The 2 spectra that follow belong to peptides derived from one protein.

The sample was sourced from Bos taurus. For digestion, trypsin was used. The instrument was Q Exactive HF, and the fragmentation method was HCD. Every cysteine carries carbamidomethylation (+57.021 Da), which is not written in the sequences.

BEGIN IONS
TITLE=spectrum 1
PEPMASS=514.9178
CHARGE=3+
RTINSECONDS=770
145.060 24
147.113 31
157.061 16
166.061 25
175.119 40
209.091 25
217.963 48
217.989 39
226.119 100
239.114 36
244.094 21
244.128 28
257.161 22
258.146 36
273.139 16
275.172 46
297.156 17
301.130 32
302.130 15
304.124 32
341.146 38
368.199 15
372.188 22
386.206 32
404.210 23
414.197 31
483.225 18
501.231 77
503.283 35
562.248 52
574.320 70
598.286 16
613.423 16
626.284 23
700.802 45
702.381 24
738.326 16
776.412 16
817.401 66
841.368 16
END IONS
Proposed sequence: DKAGEPQDQAVEQK [high]
Ions assigned:
226.119  b2-H2O+
501.231  b5+
574.320  y5+
817.401  y7+
275.172  y2+
341.146  int. PQD
258.146  y2-NH3+
503.283  y4+
386.206  y3-H2O+
147.113  y1+
414.197  int. DQAV
244.128  b2+
702.381  y6+
404.210  y3+
626.284  b12-NH3++
257.161  y2-H2O+
372.188  b4+
244.094  int. QD
483.225  b5-H2O+
297.156  b3-H2O+
841.368  b8+
598.286  b6+

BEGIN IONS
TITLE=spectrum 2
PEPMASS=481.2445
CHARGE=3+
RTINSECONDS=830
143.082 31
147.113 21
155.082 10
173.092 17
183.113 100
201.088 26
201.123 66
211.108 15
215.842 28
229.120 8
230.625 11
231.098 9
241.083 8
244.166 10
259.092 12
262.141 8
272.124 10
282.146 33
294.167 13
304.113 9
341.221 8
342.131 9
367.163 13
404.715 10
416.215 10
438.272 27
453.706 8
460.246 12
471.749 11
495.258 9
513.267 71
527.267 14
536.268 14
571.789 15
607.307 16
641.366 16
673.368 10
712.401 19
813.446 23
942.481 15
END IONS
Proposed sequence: EVAAEETAKPGPDK [high]
Ions assigned:
513.267  y5+
201.123  a2+
282.146  b3-H2O+
143.082  int. AA
201.088  int. AE
813.446  y8+
147.113  y1+
712.401  y7+
173.092  int. TA
641.366  y6+
607.307  y12++
211.108  b2-H2O+
571.789  y11++
527.267  y10-H2O++
536.268  y10++
367.163  int. PGPD
259.092  int. EE
471.749  y9++
155.082  int. PG
272.124  int. AAE
416.215  y4+
231.098  int. ET
495.258  y5-H2O+
241.083  int. EE-H2O
229.120  b2+
262.141  y2+

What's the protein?
Microtubule associated protein 1A (MAP1A, A0A3Q1M9Z4).